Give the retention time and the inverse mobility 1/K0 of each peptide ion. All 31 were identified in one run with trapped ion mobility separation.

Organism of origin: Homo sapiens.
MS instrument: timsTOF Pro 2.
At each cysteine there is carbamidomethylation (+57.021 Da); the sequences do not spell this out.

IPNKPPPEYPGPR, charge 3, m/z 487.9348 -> 1/K0 0.886, RT 41.0 min
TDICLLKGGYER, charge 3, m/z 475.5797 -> 1/K0 0.787, RT 43.3 min
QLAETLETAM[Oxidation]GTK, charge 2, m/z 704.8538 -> 1/K0 1.009, RT 48.5 min
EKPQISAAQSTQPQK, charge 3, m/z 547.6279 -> 1/K0 0.883, RT 28.1 min
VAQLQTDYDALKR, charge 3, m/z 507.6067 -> 1/K0 0.811, RT 50.6 min
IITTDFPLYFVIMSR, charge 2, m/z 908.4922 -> 1/K0 1.162, RT 104.3 min
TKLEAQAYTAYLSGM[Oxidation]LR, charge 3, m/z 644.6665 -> 1/K0 0.958, RT 69.4 min
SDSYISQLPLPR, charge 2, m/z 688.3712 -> 1/K0 0.998, RT 73.9 min
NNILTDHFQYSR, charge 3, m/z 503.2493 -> 1/K0 0.868, RT 57.3 min
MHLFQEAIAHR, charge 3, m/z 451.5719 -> 1/K0 0.781, RT 47.7 min
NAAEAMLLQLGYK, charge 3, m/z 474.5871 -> 1/K0 0.823, RT 81.1 min
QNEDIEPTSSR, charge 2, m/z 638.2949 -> 1/K0 0.951, RT 32.3 min
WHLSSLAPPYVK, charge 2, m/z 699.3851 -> 1/K0 1.017, RT 68.3 min
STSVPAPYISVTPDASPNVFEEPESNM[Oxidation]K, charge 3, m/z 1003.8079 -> 1/K0 1.076, RT 82.7 min
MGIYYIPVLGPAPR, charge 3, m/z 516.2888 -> 1/K0 0.844, RT 89.5 min
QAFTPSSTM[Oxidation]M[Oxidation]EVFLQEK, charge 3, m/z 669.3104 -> 1/K0 0.932, RT 65.6 min
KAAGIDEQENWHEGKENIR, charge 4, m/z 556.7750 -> 1/K0 0.886, RT 35.5 min
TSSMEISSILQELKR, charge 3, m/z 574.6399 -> 1/K0 0.856, RT 81.3 min
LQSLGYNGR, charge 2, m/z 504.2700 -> 1/K0 0.874, RT 50.8 min
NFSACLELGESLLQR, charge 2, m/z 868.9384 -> 1/K0 1.103, RT 87.2 min
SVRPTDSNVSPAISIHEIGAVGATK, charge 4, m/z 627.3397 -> 1/K0 0.950, RT 61.1 min
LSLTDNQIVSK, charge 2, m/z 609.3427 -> 1/K0 0.945, RT 57.6 min
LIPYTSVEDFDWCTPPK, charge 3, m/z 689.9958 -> 1/K0 0.940, RT 86.8 min
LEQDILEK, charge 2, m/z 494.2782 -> 1/K0 0.867, RT 46.9 min
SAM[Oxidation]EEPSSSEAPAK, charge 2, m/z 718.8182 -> 1/K0 0.948, RT 28.3 min
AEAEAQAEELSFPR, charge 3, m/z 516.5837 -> 1/K0 0.842, RT 59.7 min
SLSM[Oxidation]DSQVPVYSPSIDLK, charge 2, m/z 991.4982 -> 1/K0 1.183, RT 73.0 min
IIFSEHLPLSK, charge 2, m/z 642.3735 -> 1/K0 0.993, RT 64.4 min
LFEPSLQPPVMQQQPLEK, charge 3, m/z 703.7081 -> 1/K0 0.904, RT 79.6 min
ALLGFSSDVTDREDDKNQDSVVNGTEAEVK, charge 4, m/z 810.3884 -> 1/K0 1.067, RT 66.6 min
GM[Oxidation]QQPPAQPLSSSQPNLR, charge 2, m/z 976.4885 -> 1/K0 1.153, RT 49.8 min